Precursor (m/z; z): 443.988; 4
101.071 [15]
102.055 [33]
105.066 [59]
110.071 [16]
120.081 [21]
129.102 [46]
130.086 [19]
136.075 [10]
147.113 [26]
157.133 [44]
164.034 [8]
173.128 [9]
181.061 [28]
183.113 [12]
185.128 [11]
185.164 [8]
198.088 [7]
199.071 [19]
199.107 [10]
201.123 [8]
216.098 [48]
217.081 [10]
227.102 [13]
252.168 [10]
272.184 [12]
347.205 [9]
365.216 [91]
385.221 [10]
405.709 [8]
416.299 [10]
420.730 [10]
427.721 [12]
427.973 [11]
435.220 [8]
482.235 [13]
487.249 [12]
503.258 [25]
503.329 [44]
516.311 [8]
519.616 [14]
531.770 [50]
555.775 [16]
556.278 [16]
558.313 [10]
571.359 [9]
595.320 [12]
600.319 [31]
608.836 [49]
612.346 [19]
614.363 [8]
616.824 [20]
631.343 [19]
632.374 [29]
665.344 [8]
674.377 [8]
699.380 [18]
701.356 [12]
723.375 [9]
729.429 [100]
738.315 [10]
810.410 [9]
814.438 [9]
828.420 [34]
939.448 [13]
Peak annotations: {"147.113": "y1 +K", "531.770": "y9++", "701.356": "y12++ +PIE", "129.102": "b2++ +KK", "503.258": "b8++", "130.086": "y1-NH3", "101.071": "immonium Q", "102.055": "immonium E", "110.071": "immonium H", "120.081": "immonium F"}
Putative peptide: KKDPIEM[Oxidation]FHSGQLVK (very likely)
Modified residues: oxidation on M7
Chemical formula: C79H129N21O23S
Monoisotopic mass: 1771.9291 Da
Explained intensity: 20%
Bonds covered: 5 of 14
Source protein: tRNA-dihydrouridine(20a/20b) synthase [NAD(P)+]-like (DUS4L, O95620)
Location: 15-29
Precursor neutral mass: 1771.923 Da
Probable co-eluting peptide: ITRSLQDLQQK/3 at m/z 443.92, with y4 516.311, b5 571.359, y5 631.343, b7 814.438

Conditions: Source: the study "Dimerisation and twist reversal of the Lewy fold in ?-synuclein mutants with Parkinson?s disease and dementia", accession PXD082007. Organism: Homo sapiens. Digestion: trypsin. Fragmentation type: HCD.